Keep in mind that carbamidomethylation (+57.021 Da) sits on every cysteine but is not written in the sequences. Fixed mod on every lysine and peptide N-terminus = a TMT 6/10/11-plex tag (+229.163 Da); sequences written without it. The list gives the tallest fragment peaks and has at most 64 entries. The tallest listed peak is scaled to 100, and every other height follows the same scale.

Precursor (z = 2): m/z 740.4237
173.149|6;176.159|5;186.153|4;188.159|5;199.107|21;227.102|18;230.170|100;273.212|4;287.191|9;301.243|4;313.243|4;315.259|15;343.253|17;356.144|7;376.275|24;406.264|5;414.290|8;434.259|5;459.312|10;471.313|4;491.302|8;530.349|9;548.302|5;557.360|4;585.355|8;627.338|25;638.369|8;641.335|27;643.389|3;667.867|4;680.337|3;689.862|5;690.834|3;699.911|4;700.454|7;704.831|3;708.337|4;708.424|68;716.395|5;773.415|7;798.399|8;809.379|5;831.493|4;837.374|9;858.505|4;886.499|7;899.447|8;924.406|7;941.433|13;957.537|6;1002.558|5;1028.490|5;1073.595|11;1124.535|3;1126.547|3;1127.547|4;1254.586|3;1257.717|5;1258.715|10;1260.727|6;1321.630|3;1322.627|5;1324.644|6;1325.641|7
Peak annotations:
y1 +K: 376.275
b1 +I: 343.253
b2 +A: 414.290
b3 +G: 471.313
b4 +N: 585.355
b5 +M: 716.395
b6 +G: 773.415
b7 +L: 886.499
b8 +A: 957.537
y2-CH4SO: 459.312
y3-CH4SO: 530.349
y5-CH4SO: 700.454
y6-CH4SO: 831.493
y8-CH4SO: 1002.558
y9-CH4SO: 1073.595
a1: 315.259
a4: 557.360
a7: 858.505
precursor-CH4SO^2: 708.424
cleaved tag: 230.170
Top hit: IAGNMGLAM[Oxidation]K
Probability correct: 0.99
Lower-ranked matches: none close
Mods: oxidation on M9; Formula: C58[13C]8H116N14[15N]2O17S2; Monoisotopic mass: 1478.8355 Da; Precursor error: -1.8 ppm; Bond coverage: 9 of 9; Protein: Sterol carrier protein 2 (Scp2, P32020); Position in protein: 525-534; Protein's organism: Mus musculus; Neutral mass: 1478.833 Da; Order taken from the database: none

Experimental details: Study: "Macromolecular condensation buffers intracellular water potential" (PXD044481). The specimen is from Mus musculus. The sample: material: primary lung fibroblasts; tmt channels: control, hypoosmotic, hyperosmotic, low temperature, high temperature (duplicates) mixed in one run. Enzymatic digestion was performed using trypsin. Setup: Q Exactive, HCD.